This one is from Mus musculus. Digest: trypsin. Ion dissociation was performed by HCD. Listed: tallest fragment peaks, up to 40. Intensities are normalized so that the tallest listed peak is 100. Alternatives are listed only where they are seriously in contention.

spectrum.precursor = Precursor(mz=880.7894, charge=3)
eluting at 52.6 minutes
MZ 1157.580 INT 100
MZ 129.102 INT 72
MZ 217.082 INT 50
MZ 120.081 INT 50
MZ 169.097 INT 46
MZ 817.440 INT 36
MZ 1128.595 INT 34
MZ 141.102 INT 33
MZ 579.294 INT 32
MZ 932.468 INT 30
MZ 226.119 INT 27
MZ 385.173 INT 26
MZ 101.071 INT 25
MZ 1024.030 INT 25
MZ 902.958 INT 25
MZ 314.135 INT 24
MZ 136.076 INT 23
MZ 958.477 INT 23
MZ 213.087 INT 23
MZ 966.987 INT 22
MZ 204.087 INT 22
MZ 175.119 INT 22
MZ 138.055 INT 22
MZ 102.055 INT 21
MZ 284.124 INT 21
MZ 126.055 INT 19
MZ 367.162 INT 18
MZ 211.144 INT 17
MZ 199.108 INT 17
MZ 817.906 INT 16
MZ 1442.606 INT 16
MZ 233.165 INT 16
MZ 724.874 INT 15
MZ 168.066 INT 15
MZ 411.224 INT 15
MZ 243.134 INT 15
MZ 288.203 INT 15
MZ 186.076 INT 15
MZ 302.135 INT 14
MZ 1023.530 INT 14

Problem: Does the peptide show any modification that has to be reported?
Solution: Negative.

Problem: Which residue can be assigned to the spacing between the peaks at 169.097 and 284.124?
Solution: Gap of 115.027 observed, consistent with residue mass 115.027 for aspartate (D).

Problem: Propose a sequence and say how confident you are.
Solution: APDTPLLQGIADYKPQDGETIELR
Estimated confidence: high
Lower-ranked matches: none

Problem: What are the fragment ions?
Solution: Imm-Q at 101.071 | Imm-E at 102.055 | Imm-Y at 136.076 | a2 at 141.102 | b2 at 169.097 | y1 at 175.119 | int. TP at 199.108 | int. PL at 211.144 | int. PD at 213.087 | int. DT at 217.082 | int. PQ at 226.119 | int. IE at 243.134 | b3 at 284.124 | y2 at 288.203 | int. PDT at 314.135 | b4-H2O at 367.162 | b4 at 385.173 | y10 2+ at 579.294 | y12 2+ at 724.874 | y7 at 817.440 | y14 2+ at 817.906 | y16 2+ at 902.958 | y8 at 932.468 | y17-NH3 2+ at 958.477 | y17 2+ at 966.987 | y18 2+ at 1023.530 | y18 2+ isotope at 1024.030 | y20 2+ at 1128.595 | y10 at 1157.580